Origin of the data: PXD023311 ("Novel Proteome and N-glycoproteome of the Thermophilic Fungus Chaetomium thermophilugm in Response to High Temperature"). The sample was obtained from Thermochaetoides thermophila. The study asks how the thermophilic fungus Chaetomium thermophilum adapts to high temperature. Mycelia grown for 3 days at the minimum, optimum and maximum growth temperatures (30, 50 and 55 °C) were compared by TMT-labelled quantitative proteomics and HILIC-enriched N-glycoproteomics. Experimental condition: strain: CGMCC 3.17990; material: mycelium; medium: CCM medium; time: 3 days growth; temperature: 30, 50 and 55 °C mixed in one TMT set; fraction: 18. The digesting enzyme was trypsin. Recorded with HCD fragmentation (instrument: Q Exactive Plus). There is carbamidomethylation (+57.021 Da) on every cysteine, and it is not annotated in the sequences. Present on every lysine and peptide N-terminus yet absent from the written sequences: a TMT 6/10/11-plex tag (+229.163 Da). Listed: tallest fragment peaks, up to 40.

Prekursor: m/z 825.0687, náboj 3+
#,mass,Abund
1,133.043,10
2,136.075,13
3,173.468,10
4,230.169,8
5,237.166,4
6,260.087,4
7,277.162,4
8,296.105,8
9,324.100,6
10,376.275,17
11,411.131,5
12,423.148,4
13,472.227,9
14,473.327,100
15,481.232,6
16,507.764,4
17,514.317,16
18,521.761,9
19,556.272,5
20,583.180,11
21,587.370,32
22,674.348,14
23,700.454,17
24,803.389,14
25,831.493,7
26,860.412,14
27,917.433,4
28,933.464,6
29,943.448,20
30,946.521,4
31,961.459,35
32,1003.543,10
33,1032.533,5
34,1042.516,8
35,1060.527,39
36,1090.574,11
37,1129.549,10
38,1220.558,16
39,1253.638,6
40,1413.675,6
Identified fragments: 376.275 is y1 +K | 473.327 is y2 +P | 237.166 is y2^2 | 587.370 is y3 +N | 700.454 is y4 +L | 831.493 is y5 +M | 946.521 is y6 +D | 1003.543 is y7 +G | 1090.574 is y8 +S | 1253.638 is y9 +Y | 1413.675 is y10 +C | 514.317 is b4 | 674.348 is b5 +C | 803.389 is b6 +E | 860.412 is b7 +G | 961.459 is b8 +T | 1060.527 is b9 +V | 1220.558 is b10 +C | 943.448 is b8-H2O | 1042.516 is b9-H2O | 933.464 is a8 | 1032.533 is a9 | 260.087 is int. SGD | 296.105 is int. CY-CO | 324.100 is int. CY | 411.131 is int. CYS | 423.148 is int. YSGD | 133.043 is C(cam) immonium | 136.075 is Y immonium | 230.169 is whole tag
Plausible peptides: {"AGGVCEGTVCYSGDMLNPK": 0.99}
Mods: only the fixed ones | Elemental formula: C98[13C]8H171N25[15N]2O34S3 | Theoretical neutral mass: 2472.1853 Da | Precursor error: -0.4 ppm | Neutral mass: 2472.184 Da